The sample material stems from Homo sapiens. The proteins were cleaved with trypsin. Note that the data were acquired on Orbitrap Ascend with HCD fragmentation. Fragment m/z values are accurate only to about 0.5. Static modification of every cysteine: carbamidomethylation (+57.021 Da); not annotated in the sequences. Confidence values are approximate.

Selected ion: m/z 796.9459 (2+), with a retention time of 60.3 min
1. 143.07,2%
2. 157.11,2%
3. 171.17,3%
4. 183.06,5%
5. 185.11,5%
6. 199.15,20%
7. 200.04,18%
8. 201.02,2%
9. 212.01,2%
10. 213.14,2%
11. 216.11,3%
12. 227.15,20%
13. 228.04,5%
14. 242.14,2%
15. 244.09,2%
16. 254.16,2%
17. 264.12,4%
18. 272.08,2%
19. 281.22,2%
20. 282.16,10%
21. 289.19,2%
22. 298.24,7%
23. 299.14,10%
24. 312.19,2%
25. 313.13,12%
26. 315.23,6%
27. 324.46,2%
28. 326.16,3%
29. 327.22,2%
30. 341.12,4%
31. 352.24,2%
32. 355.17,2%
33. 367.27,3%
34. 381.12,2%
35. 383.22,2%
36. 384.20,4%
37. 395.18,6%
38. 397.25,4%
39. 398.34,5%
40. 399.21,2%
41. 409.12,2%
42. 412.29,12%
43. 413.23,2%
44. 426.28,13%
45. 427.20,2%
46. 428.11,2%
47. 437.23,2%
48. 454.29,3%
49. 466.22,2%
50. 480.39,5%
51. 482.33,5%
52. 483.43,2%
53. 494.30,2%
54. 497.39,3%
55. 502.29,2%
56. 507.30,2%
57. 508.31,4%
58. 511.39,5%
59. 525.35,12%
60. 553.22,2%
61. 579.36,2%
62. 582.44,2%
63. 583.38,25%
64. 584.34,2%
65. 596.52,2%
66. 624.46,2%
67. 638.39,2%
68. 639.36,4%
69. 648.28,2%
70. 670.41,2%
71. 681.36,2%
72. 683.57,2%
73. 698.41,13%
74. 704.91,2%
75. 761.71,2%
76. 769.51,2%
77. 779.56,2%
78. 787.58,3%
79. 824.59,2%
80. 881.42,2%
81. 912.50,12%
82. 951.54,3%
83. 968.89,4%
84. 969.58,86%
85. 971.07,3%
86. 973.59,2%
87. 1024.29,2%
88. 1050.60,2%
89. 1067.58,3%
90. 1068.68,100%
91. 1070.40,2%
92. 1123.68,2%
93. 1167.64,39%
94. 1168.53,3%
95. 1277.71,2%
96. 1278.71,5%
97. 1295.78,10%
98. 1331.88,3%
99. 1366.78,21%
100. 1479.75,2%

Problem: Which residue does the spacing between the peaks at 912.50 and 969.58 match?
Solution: The gap equals 57.08 and corresponds to glycine (G), which has a residue mass of 57.02.

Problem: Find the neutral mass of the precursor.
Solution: 1591.877 Da; that is (m/z − 1.00728) times 2.

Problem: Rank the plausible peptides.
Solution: ILAQVVGDVDTSLPR[+10.0083]
Estimated confidence: 99%

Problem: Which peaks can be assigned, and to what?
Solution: 185.11 [y1] | 199.15 [a2] | 227.15 [b2] | 264.12 [y2-H2O] | 282.16 [y2] | 298.24 [b3] | 395.18 [y3] | 398.34 [a4] | 426.28 [b4] | 427.20 [b4 isotope] | 482.33 [y4] | 483.43 [y4 isotope] | 497.39 [a5] | 508.31 [b5-NH3] | 525.35 [b5] | 583.38 [y5] | 584.34 [y5 isotope] | 624.46 [b6] | 698.41 [y6] | 912.50 [y8] | 951.54 [y9-H2O] | 969.58 [y9] | 1068.68 [y10] | 1167.64 [y11] | 1168.53 [y11 isotope] | 1278.71 [y12-NH3] | 1295.78 [y12] | 1366.78 [y13]

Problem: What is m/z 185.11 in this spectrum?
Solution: The peak at m/z 185.11 is assigned to y1, which represents the last residue (R), charge 1+.

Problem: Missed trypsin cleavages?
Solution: None.